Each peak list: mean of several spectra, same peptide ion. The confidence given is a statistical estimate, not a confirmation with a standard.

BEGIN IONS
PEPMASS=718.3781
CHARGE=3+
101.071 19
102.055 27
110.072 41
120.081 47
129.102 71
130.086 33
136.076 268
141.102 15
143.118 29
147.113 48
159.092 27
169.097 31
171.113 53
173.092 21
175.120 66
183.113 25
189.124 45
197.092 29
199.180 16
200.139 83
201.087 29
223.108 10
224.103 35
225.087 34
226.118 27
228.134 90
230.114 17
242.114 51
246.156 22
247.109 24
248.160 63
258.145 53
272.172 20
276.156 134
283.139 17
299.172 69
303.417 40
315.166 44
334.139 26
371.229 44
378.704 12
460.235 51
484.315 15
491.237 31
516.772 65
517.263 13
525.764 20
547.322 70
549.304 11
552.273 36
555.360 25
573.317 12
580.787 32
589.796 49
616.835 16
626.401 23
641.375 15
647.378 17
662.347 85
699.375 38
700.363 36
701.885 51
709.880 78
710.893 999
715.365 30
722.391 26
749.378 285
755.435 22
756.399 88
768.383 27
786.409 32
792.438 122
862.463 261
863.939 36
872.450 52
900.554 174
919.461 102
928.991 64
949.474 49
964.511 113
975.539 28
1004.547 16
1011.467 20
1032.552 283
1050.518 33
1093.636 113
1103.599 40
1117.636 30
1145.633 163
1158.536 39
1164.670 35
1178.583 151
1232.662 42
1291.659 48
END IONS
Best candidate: LTRGDGVSYTAGIISDTSLAR
Conf.: very high, 99%
Molecular formula: C91H153N27O33
Calculated monoisotopic mass: 2152.1124 Da
Backbone bonds with an ion: 12 of 20
Stretches of unproven order: L1-V7, T17-L19
Interpreted peaks: {"immonium Y": 136.076, "y1": 175.120, "int. TAG": 230.114, "y2": 246.156, "int. GIIS": 371.229, "b10-NH3++": 517.263, "b10++": 525.764, "y5": 547.322, "b11-H2O++": 552.273, "b12-H2O++": 580.787, "b12++": 589.796, "y6": 662.347, "b7": 699.375, "y7": 749.378, "b8-H2O": 768.383, "b8": 786.409, "y8": 862.463, "b9": 949.474, "y9": 975.539, "y10": 1032.552, "b10": 1050.518, "y11": 1103.599, "b12": 1178.583, "b13": 1291.659}

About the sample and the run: The sample derives from Escherichia coli. Precursors were fragmented using HCD.